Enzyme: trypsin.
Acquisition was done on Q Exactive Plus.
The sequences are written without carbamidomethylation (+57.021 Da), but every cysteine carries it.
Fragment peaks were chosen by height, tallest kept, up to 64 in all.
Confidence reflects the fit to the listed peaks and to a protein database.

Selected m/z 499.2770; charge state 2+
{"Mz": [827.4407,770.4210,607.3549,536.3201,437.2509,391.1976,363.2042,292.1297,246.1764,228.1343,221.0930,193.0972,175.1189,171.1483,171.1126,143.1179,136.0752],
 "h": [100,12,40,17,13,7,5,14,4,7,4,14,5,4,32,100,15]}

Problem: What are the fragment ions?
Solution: y1 +R 175.1189, y3 +VY 437.2509, y4 +V 536.3201, y5 +A 607.3549, y6 +Y 770.4210, y7 +G 827.4407, b2 +AV 171.1126, b3 +G 228.1343, b4 +Y 391.1976, a2 143.1179, a4 363.2042, internal GY-CO 193.0972, internal GY 221.0930, internal GYA 292.1297, immonium Y 136.0752

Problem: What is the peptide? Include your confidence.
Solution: AVGYAVVYR [99%]

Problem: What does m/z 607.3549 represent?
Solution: m/z 607.3549 is labelled y5, which refers to the last 5 residues (AVVYR), charge 1+.

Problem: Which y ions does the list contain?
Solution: y1, y3, y4, y5, y6 and y7.